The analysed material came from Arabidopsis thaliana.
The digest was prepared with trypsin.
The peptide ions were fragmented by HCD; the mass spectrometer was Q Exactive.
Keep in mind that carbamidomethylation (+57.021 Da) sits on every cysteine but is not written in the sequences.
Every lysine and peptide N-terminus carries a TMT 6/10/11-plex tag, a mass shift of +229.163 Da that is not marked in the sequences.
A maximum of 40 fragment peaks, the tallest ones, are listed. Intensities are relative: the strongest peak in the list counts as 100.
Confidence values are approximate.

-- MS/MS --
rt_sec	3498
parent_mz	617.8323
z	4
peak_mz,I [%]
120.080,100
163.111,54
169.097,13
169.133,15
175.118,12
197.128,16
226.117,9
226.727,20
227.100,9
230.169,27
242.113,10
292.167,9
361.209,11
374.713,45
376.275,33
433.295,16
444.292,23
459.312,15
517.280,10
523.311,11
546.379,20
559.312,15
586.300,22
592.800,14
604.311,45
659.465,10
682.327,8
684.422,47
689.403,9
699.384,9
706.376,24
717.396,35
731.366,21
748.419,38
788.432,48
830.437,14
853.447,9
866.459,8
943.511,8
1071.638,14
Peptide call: MPTFFETFPVVLVDGDGIVR (strong)
Modifications: only the fixed ones | Elemental formula: C113[13C]4H179N24[15N]O31S | Monoisotopic mass: 2467.3024 Da | Mass error: -0.9 ppm | Bonds covered: 9 of 19 | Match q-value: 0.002 | From protein: Photosystem II CP47 reaction center protein (psbB, P56777) | Neutral mass: 2467.300 Da
Fragment annotation:
* 120.080 = immonium F
* 175.118 = y1
* 230.169 = whole tag
* 361.209 = b1
* 444.292 = y4
* 559.312 = b3
* 706.376 = b4
* 731.366 = y7
* 830.437 = y8
* 853.447 = b5
* 943.511 = y9